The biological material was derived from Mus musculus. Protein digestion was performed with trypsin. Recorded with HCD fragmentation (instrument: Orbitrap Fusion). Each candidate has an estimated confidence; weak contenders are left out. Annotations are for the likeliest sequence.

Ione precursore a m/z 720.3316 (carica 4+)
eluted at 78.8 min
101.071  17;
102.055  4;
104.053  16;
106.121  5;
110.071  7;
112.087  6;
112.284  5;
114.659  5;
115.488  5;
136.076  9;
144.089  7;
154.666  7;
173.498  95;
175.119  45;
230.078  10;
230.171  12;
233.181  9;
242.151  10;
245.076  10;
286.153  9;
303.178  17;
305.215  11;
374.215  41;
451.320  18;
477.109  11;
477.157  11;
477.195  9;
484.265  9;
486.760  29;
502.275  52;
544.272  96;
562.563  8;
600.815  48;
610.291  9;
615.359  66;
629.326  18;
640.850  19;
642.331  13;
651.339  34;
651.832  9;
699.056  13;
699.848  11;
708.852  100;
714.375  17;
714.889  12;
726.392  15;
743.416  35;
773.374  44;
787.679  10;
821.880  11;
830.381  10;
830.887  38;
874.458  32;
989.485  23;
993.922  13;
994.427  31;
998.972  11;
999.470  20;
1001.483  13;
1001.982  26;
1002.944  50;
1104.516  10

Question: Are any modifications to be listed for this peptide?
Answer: The answer is yes: a TMTpro tag on the N-terminus.

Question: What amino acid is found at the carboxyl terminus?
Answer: Arginine [R].

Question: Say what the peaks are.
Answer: 175.119 = y1+ +R; 303.178 = y2+ +Q; 374.215 = y3+ +A; 502.275 = y4+ +Q; 615.359 = y5+ +L; 743.416 = y6+ +Q; 874.458 = y7+ +M; 989.485 = y8+ +D; 1104.516 = y9+ +D; 486.760 = b6++; 544.272 = b7++ +D; 600.815 = b8++ +L; 651.339 = b9++ +T; 708.852 = b10++ +D; 773.374 = b11++ +E; 830.887 = b12++ +D; 1002.944 = b15++ +NDD; 286.153 = y2-NH3+; 484.265 = y4-H2O+; 726.392 = y6-NH3+; 642.331 = b9-H2O++; 699.848 = b10-H2O++; 821.880 = b12-H2O++; 993.922 = b15-H2O++; 994.427 = b15-NH3++; 230.078 = internal DN; 242.151 = internal QL; 245.076 = internal DE; 101.071 = imm. Q; 102.055 = imm. E; 104.053 = imm. M; 112.087 = imm. R-NH3; 305.215 = intact tag

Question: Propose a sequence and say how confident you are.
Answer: [TMTpro]-RPSPDDDLTDEDNDDMQLQAQR (confidence 99%)

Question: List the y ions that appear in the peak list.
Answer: y1, y2, y3, y4, y5, y6, y7, y8 and y9.

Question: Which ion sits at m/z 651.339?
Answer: The ion b9++ accounts for m/z 651.339: the first 9 residues (RPSPDDDLT), charge 2+.